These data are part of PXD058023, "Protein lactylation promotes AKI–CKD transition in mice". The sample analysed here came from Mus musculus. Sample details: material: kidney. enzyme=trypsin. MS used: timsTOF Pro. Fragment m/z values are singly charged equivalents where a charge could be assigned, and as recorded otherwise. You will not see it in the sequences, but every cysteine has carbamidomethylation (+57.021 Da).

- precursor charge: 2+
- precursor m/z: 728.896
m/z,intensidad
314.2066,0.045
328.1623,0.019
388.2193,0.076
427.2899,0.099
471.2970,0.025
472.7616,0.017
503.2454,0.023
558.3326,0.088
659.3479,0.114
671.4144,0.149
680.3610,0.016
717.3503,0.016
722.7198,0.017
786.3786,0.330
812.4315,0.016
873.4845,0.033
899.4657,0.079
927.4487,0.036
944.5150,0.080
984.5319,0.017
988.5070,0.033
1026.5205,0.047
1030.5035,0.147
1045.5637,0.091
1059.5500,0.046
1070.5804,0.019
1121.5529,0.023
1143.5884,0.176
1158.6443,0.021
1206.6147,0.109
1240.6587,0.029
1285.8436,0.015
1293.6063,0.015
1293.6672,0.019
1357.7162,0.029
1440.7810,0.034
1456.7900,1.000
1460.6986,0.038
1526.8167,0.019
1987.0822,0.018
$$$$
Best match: VK[+86.0368]IMLPWDPSGK
Confidence: very likely
PTMs: hydroxyisobutyrylation on K2
Elemental formula: C68H109N15O18S
Theoretical neutral mass: 1455.7796 Da
Explained intensity: 70%
Taxon: Mus musculus
Neutral mass: 1455.777 Da
Identified fragments: 314.2066 = b_2; 388.2193 = y_4; 427.2899 = b_3; 503.2454 = y_5; 558.3326 = b_4; 671.4144 = b_5; 786.3786 = y_7; 899.4657 = y_8; 1030.5035 = y_9; 1143.5884 = y_10; 1293.6672 = b_11-NH3; 1357.7162 = y_11; 1456.7900 = precursor